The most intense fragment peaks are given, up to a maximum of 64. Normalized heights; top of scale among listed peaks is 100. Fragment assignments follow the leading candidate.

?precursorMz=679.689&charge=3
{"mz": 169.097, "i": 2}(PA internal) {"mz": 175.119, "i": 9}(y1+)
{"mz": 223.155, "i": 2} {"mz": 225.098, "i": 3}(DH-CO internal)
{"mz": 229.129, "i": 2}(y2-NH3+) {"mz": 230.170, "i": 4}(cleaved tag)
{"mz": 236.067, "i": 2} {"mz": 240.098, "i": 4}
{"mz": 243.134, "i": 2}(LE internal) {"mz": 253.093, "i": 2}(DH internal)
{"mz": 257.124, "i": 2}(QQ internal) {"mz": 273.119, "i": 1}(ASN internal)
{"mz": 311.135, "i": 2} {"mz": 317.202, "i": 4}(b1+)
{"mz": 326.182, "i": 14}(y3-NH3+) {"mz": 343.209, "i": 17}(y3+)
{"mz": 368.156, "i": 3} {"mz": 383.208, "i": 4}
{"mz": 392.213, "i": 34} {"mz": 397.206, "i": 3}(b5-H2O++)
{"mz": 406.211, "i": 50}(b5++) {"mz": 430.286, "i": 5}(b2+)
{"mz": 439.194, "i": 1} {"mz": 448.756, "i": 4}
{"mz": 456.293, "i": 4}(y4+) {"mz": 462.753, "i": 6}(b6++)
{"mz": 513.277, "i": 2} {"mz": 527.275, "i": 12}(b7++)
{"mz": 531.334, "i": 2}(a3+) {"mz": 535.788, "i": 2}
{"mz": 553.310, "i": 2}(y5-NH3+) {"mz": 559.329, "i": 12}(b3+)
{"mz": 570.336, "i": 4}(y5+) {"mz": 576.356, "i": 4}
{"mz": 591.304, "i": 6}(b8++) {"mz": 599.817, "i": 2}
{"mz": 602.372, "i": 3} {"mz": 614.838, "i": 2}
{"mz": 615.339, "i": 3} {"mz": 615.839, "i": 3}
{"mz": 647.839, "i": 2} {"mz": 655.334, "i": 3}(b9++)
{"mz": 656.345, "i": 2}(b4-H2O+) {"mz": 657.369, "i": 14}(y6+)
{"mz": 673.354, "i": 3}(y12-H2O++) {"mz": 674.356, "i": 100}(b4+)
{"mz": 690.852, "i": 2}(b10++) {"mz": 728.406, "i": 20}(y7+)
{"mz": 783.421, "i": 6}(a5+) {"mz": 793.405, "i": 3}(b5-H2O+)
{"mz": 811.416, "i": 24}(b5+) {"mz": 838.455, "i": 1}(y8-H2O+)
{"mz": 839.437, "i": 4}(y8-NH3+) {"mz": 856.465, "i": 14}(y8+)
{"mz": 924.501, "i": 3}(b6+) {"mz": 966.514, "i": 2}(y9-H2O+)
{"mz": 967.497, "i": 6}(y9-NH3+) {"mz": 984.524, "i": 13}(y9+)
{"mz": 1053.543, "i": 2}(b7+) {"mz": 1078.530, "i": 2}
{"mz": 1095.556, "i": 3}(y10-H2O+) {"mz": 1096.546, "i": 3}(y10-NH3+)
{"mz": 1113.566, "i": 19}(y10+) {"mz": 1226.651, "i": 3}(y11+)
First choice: [TMT6plex]-SLEDHIEQQASNIPAR
Certainty: 99%
Monoisotopic mass: 2036.0490 Da; Explained intensity: 84%; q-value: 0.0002; From protein: Muscle-specific protein 300 kDa (Msp300, M9MRD1); Taxon: Drosophila melanogaster; Neutral mass: 2036.045 Da; Residues whose order the peaks leave open: P14-A15

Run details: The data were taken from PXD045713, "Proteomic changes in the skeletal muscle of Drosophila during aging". Organism of origin: Drosophila melanogaster. The sample: run type: fraction series; strain: w1118; material: thorax (skeletal muscle), male; mixed conditions: age 1 week and 8 weeks; fraction: 5. The protein sample was treated with trypsin for digestion. Instrument: Orbitrap Fusion, HCD.